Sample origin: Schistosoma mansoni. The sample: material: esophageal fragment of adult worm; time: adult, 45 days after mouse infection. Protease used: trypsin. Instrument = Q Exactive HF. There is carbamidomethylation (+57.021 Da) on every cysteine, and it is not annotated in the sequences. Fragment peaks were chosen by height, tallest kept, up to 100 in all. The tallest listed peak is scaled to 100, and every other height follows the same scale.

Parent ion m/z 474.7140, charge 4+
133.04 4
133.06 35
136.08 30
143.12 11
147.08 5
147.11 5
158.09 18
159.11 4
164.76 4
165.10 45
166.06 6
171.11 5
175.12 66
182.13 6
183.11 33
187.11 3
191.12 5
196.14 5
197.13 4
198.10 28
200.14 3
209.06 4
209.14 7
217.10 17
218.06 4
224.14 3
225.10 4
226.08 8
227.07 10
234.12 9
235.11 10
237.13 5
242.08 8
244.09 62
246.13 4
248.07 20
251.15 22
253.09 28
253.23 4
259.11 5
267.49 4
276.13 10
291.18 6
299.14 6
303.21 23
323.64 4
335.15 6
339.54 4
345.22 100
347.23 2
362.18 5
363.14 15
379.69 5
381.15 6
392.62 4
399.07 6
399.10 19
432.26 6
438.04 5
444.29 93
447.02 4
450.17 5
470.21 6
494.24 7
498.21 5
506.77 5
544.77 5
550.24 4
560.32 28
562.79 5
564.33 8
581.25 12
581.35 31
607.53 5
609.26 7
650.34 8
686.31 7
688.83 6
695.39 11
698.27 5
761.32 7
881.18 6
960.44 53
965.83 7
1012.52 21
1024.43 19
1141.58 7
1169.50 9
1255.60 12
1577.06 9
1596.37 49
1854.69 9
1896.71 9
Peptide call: FQVSCIHSDM(ox)DQEKR, confident, 99%
Modified residues: oxidation on M10 | Precursor error: -1.7 ppm | Share of listed intensity explained: 20% | Cleavages seen: 8 of 14 | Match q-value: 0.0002 | Precursor neutral mass: 1894.827 Da | Stretches of unproven order: F1-Q2, S4-I6, S8-D11
Assigned peaks: {"y1": 175.12, "y2": 303.21, "y3": 432.26, "y4": 560.32, "y8": 1024.43, "y9(2+)": 581.25, "y12(2+)": 761.32, "b2": 276.13, "y1-NH3": 158.09, "y8-CH4SO": 960.44, "b2-NH3": 259.11, "precursor-H2O(4+)": 470.21, "imm(C(cam))": 133.04}
Probable co-eluting peptide: FDQIHDQSTENHVAVR/4 at m/z 474.73, with y3 345.22, y4 444.29, y5 581.35, y6 695.39, y9 1012.52, y11 1255.60